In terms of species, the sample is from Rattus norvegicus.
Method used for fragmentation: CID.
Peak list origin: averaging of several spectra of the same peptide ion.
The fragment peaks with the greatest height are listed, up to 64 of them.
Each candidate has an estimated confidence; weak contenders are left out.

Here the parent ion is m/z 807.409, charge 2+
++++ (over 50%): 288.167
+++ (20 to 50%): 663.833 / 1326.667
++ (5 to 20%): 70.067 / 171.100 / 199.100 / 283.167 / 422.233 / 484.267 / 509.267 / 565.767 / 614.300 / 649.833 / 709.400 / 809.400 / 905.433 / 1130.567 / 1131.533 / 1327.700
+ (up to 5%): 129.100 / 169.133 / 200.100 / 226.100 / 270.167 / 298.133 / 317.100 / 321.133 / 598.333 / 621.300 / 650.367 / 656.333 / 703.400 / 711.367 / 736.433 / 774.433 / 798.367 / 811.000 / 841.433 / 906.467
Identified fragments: 484.267 y5, 709.400 y7, 905.433 b9, 1130.567 b11, 565.767 b11 2+, 614.300 b12 2+, 1326.667 b13, 663.833 b13 2+, 70.067 Imm-P
Rank 1: GGKPEPHAMPQPVPTA 90%
Chemical formula: C71H112N20O21S
Theoretical neutral mass: 1612.8032 Da
Intensity explained: 31%
Bonds covered: 4 of 15